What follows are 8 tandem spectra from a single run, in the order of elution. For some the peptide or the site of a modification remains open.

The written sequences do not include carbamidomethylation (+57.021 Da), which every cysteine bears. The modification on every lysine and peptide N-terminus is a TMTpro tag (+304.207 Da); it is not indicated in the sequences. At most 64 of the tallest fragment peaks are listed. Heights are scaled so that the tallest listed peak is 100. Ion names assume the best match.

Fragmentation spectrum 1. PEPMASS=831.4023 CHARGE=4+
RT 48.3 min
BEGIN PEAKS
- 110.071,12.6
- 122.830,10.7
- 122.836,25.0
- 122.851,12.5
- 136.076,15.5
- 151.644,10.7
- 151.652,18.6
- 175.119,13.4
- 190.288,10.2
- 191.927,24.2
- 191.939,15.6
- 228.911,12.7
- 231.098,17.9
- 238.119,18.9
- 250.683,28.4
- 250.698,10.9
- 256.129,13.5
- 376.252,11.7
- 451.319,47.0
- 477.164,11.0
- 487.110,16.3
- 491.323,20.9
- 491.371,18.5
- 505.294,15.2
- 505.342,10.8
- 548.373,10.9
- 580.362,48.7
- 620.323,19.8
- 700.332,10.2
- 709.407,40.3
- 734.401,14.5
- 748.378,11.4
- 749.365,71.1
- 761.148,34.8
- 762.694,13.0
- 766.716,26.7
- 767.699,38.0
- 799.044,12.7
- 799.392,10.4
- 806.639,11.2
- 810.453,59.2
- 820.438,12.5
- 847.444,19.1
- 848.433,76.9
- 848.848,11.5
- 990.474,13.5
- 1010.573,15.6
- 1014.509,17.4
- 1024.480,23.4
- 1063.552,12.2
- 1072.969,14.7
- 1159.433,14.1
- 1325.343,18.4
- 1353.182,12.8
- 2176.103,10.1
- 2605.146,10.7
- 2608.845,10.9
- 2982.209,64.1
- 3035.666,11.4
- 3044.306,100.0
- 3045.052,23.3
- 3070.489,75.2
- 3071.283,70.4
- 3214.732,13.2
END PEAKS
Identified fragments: imm(H) (110.07) | internal-PAS-H2O (238.12) | internal-PAS (256.13) | b1 (376.25) | y1 (451.32) | b2 (505.29) | y2 (580.36) | b3 (620.32) | y3 (709.41) | b4 (749.37) | y4 (810.45) | a5 (820.44) | b5 (848.43) | y6 (1010.57) | b7-H3PO4 (1014.51) | b17^2+ (1072.97)
Interpretation: AEN[+0.9840]EVPS[+79.9663]PASSHHSSNQPASLTEEK, 90%
Order taken from the database: P6-Q17, P18-A19, S20-L21

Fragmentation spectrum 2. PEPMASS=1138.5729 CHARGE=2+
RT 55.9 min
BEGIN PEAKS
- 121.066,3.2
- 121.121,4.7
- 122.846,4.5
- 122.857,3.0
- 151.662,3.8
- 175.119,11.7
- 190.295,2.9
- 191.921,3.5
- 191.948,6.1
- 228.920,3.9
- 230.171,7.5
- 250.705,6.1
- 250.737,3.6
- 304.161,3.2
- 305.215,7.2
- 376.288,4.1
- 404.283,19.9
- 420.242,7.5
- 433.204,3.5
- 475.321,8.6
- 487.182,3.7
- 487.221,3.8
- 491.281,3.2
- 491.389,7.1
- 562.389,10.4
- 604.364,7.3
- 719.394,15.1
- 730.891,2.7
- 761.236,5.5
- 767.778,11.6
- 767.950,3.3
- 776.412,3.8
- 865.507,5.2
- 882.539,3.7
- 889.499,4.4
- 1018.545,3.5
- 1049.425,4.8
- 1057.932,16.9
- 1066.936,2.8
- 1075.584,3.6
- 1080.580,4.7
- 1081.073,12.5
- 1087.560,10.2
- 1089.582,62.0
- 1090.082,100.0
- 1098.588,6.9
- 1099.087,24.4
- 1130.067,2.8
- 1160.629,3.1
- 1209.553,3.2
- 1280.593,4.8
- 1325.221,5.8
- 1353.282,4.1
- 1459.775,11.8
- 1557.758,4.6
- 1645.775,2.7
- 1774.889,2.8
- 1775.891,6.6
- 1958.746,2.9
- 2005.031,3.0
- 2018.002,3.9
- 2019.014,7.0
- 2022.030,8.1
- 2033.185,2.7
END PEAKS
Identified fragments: y1 (175.12) | y2 (304.16) | cleaved tag (305.22) | a1 (376.29) | b1 (404.28) | y3 (433.20) | b2 (475.32) | b3 (604.36) | b4 (719.39) | b5 (776.41) | y4 (865.51) | b6 (889.50) | b7 (1018.55) | b8-H3PO4 (1087.56) | prec-H3PO4^2+ (1089.58) | prec-H3PO4^2+ M+1 (1090.08) | prec-NH3^2+ (1130.07) | y7-H3PO4 (1160.63) | y10-H3PO4 (1459.78) | y10 (1557.76) | y13-H3PO4 (1774.89)
Interpretation: VAEN[+0.9840]GLES[+79.9663]PEKEER, 90%
Order taken from the database: S8-E10

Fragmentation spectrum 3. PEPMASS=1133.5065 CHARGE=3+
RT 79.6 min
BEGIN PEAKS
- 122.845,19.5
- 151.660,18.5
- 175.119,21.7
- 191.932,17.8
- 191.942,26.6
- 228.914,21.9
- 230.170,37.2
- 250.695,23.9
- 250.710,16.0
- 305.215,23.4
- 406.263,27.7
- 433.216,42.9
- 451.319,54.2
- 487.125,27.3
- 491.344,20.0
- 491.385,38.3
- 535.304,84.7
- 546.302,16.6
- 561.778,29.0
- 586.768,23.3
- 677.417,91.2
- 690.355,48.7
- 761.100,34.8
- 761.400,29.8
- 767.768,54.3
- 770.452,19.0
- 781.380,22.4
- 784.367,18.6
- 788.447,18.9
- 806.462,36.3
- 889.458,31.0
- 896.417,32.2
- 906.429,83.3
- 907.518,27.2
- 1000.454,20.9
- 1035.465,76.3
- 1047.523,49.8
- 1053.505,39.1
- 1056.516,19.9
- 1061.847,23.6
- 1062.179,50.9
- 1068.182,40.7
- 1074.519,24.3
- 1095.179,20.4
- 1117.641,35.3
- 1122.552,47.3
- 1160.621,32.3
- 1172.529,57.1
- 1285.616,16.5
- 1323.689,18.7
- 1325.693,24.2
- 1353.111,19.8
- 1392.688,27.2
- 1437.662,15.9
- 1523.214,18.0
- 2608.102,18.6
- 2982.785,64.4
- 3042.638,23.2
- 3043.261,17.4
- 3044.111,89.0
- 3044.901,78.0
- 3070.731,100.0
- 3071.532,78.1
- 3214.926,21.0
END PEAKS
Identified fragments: y1 (175.12) | cleaved tag (305.22) | b1 (406.26) | y4 (433.22) | b2 (535.30) | y5 (546.30) | y11^2+ (586.77) | y7 (690.36) | b4 (761.40) | b5 (889.46) | y9 (906.43) | y10 (1035.47) | b7 (1047.52) | b8 (1160.62) | y11 (1172.53) | y12 (1285.62) | b10-H3PO4 (1392.69)
Interpretation: TEPEQGTLYS[+79.9663]PEQTS[+79.9663]LHESEGSLGNSR as its M+1 isotope, 50%; or TEPEQGTLYS[+79.9663]PEQT[+79.9663]SLHESEGSLGNSR as its M+1 isotope, 35%; or TEPEQGTLYSPEQT[+79.9663]S[+79.9663]LHESEGSLGNSR as its M+1 isotope, 10%

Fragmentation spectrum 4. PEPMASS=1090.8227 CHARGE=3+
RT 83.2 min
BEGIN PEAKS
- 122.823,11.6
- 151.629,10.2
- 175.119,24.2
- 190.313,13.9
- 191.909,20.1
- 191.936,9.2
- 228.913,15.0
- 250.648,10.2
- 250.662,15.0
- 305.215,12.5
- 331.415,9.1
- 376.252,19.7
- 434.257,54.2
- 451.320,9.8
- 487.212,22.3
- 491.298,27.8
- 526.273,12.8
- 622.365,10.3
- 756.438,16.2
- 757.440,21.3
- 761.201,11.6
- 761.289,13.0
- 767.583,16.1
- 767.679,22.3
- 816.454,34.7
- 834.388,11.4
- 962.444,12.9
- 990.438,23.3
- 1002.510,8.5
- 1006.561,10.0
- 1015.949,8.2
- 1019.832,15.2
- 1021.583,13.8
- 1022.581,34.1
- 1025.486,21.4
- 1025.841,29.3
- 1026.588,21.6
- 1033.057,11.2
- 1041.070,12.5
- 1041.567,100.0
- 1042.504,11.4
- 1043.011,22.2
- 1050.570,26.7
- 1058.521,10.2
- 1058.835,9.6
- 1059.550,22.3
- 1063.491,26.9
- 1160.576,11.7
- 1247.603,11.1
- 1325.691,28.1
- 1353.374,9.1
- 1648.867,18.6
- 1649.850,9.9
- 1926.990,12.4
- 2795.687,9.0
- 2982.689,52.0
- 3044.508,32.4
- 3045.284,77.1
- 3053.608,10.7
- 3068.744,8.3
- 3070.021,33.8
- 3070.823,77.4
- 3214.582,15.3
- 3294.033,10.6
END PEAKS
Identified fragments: y1 (175.12) | cleaved tag (305.22) | b1 (376.25) | y4 (526.27) | b6 (816.45) | y8 (1002.51) | b8 (1026.59) | y10 (1160.58) | y11 (1247.60)
Interpretation: APQSGAPLPS[+79.9663]S[+79.9663]GNEQHSSASIFEHVDR as its M+1 isotope, 65%; or APQSGAPLPS[+79.9663]S[+79.9663]GN[+0.9840]EQHSSASIFEHVDR, 10%; or APQSGAPLPS[+79.9663]S[+79.9663]GNEQ[+0.9840]HSSASIFEHVDR, 5%

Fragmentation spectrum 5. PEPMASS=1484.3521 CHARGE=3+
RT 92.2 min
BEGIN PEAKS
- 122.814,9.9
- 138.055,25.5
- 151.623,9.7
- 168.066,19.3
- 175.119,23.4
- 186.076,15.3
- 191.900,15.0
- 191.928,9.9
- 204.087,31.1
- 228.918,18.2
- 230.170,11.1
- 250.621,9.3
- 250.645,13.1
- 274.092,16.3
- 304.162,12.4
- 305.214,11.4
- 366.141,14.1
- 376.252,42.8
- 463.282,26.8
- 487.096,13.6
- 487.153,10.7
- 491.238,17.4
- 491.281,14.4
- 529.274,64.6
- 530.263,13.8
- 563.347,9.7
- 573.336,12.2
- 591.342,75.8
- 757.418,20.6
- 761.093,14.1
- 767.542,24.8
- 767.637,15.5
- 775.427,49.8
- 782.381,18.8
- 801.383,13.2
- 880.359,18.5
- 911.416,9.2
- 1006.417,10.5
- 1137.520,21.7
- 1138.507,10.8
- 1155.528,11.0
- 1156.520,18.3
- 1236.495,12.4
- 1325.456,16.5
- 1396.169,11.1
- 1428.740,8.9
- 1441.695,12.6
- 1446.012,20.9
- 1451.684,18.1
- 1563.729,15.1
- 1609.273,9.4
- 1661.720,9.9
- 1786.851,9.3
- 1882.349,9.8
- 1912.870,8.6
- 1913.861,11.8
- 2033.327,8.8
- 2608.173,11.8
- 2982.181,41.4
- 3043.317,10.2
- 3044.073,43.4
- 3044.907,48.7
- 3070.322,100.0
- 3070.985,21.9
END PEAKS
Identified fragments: y1 (175.12) | y2 (304.16) | cleaved tag (305.21) | b1 (376.25) | b2 (463.28) | y4 (529.27) | a3 (563.35) | b3-H2O (573.34) | b3 (591.34) | b5-H2O (757.42) | b5 (775.43) | y7-H3PO4 (782.38) | y7 (880.36) | y8-H3PO4 (911.42) | y10-H3PO4 (1137.52) | y14-H3PO4 (1563.73) | y14 (1661.72) | y17-H3PO4 (1912.87) | y17-H3PO4 M+1 (1913.86)
Interpretation: ASQPSPPAQEAGYSTLAQSYTPDHPSELPEEPSS[+79.9663]PQER as its M+1 isotope, 80%; or ASQPSPPAQEAGYSTLAQSYTPDHPSELPEEPS[+79.9663]SPQER as its M+1 isotope, 10%

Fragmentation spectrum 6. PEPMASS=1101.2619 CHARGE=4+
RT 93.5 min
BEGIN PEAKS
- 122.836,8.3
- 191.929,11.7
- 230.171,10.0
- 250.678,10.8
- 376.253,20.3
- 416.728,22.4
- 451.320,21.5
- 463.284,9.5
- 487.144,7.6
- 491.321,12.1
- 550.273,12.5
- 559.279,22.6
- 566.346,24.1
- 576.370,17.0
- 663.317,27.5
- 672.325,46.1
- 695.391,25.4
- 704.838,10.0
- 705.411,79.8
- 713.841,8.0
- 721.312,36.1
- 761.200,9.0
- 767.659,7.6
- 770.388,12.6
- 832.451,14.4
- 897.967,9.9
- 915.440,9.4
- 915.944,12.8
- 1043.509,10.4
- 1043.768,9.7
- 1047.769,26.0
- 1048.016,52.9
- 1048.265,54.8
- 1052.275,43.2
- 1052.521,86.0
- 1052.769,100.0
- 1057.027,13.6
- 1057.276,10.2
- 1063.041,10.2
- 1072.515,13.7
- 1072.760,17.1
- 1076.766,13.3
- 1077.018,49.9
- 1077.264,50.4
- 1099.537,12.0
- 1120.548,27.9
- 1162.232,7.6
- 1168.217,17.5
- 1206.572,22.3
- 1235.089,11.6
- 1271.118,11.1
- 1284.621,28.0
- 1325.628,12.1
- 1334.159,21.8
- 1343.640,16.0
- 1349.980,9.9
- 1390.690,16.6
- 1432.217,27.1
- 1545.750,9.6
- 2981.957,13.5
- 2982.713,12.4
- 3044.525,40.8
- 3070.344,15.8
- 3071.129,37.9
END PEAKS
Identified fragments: b1 (376.25) | y4^2+ (416.73) | y1 (451.32) | b2 (463.28) | y7-H3PO4^2+ (559.28) | y2 (566.35) | b3 (576.37) | y9-H3PO4^2+ (672.33) | y3 (695.39) | b4 (705.41) | y9^2+ (721.31) | y4 (832.45) | b13^2+ (915.44) | b13^2+ M+1 (915.94) | b16^2+ (1063.04) | b17^2+ (1120.55) | y9-H3PO4 (1343.64)
Interpretation: ASIEPPEEEEEERPVVN[+0.9840]GNGVVIT[+79.9663]PES[+79.9663]SEHEDK as its M+1 isotope, 80%

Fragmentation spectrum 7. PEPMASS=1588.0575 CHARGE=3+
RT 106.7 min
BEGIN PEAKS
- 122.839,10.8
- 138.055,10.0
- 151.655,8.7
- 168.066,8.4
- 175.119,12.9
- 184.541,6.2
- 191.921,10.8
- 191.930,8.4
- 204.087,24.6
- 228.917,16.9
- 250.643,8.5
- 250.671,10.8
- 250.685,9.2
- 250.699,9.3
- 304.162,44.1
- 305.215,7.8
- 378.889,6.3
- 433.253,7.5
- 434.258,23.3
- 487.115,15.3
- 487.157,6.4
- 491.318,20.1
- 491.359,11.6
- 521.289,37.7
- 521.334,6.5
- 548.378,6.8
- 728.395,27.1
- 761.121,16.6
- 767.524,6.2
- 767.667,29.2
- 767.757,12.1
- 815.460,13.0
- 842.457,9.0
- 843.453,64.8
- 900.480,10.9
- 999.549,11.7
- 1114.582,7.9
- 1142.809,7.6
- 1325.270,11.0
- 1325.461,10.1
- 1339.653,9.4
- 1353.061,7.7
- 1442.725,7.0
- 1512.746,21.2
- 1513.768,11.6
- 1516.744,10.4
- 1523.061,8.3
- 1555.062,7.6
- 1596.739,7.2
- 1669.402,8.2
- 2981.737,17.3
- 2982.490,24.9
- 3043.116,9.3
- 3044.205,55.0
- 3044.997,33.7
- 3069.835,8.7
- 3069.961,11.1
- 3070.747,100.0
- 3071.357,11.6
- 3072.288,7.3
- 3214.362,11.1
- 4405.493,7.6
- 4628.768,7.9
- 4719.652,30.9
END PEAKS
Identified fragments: y1 (175.12) | y2 (304.16) | cleaved tag (305.22) | b1 (434.26) | b2 (521.29) | y6 (728.40) | a5 (815.46) | b5 (843.45) | y8 (900.48) | y9 (999.55) | y10 (1114.58) | y14 (1512.75) | prec-H3PO4^3+ (1555.06)
Interpretation: ESPPQPPADDGAEEPGSETSDAKS[+79.9663]T[+79.9663]PTAEDVTAPLVDER as its M+1 isotope, 20%; or ESPPQPPADDGAEEPGS[+79.9663]ETSDAKST[+79.9663]PTAEDVTAPLVDER as its M+1 isotope, 15%; or ESPPQPPADDGAEEPGSETS[+79.9663]DAKST[+79.9663]PTAEDVTAPLVDER as its M+1 isotope, 15%; or ESPPQPPADDGAEEPGSET[+79.9663]SDAKST[+79.9663]PTAEDVTAPLVDER as its M+1 isotope, 10%

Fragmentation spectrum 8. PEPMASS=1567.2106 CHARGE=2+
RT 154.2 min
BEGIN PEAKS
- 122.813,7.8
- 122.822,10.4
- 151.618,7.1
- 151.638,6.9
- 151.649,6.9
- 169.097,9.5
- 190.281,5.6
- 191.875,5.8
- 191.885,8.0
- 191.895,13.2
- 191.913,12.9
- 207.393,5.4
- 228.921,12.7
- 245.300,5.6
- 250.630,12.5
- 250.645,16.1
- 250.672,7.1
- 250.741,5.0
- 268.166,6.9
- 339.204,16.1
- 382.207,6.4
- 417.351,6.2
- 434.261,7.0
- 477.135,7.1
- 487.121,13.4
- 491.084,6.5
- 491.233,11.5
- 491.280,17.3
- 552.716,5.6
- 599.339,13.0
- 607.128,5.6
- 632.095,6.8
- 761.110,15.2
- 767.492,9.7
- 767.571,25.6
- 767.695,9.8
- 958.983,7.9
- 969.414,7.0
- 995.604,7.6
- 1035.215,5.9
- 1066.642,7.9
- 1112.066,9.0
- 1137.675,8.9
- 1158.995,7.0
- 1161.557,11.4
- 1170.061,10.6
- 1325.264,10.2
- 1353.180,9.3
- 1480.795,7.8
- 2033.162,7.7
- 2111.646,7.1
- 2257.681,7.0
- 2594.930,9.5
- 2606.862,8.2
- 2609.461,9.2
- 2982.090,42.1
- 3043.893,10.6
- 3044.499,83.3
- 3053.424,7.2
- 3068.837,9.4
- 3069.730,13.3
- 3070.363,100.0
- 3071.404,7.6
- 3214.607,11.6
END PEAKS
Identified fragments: b1 (434.26) | y6 (599.34) | b3 (995.60) | b4 (1066.64) | b5 (1137.68) | b9 (1480.80)
Interpretation: EKEAAGGNDS[+79.9663]S[+79.9663]GATS[+79.9663]PINPAVALE, 40%; or EKEAAGGNDS[+79.9663]SGAT[+79.9663]S[+79.9663]PINPAVALE, 25%; or EKEAAGGNDSS[+79.9663]GAT[+79.9663]S[+79.9663]PINPAVALE, 20%; or EKEAAGGNDS[+79.9663]S[+79.9663]GAT[+79.9663]SPINPAVALE, 5%

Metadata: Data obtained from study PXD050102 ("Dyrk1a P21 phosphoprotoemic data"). Species of origin: Mus musculus. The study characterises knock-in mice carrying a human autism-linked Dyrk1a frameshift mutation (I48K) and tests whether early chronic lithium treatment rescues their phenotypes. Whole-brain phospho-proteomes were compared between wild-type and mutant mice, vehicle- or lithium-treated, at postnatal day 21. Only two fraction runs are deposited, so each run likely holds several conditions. Digest: trypsin. Fragment spectra were generated by HCD and measured on Orbitrap Fusion.